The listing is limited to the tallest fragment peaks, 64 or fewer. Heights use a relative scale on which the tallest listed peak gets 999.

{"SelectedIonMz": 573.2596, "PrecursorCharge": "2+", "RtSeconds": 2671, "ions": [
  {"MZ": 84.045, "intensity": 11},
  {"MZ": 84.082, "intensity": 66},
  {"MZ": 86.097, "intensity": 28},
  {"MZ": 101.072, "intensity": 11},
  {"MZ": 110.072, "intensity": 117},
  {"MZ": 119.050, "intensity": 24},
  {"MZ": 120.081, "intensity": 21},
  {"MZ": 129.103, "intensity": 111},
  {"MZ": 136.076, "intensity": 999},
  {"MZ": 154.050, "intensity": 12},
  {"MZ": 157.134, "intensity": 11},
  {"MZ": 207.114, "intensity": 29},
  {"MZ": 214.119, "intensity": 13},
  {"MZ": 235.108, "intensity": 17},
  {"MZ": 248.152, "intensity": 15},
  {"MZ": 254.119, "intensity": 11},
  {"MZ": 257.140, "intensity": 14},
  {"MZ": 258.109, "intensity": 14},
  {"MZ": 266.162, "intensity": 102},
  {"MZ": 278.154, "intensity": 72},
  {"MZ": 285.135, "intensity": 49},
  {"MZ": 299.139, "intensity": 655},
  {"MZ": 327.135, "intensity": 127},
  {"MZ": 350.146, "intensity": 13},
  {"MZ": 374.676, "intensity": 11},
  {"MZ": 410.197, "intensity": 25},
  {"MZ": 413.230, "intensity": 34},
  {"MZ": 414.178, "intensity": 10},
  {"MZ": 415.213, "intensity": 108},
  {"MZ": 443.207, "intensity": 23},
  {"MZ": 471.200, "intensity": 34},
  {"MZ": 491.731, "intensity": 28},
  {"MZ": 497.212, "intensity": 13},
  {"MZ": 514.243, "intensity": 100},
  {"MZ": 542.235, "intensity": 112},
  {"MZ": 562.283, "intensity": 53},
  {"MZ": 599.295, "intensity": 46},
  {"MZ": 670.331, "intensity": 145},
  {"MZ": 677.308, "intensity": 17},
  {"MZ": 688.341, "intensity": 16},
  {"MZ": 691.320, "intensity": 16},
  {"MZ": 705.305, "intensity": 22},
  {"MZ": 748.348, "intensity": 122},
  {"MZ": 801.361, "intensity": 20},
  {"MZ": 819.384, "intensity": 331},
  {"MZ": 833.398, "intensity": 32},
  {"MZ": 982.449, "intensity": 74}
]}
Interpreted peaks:
y2 +KM 278.15
y3 +H 415.21
y4 +F 562.28
y5 +E 691.32
y6 +G 748.35
y6 2+ 374.68
y7 +A 819.38
y7 2+ 410.20
y8 +Y 982.45
y8 2+ 491.73
b2 +YY 327.14
a2 299.14
int(YA-CO) 207.11
int(YA) 235.11
int(FH-CO) 257.14
int(AGE) 258.11
int(HK) 266.16
int(FH) 285.14
int(FHK) 413.23
int(EFH) 414.18
int(GEFH) 471.20
imm E-H2O 84.05
imm K-NH3 84.08
imm H 110.07
imm F 120.08
imm Y 136.08
Putative peptide: YYAGEFHKM 0.99
PTMs: none
Formula: C54H72N12O14S
Calculated monoisotopic mass: 1144.5012 Da
Precursor mass error: +3.0 ppm
Cleavages seen: 7 of 8
Protein: 1-phosphatidylinositol 3-phosphate 5-kinase (PIKFYVE, Q9Y2I7)
Residues: 1825-1833
Organism: Homo sapiens
Neutral mass: 1144.505 Da
Residues whose order the peaks leave open: K8-M9

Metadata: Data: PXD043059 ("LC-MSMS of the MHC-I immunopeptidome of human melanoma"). The biological source of the sample is Homo sapiens. Conditions of this sample: extract: MHC class I immunoprecipitated peptides. Protease digestion: not performed. The instrument in this experiment was orbitrap.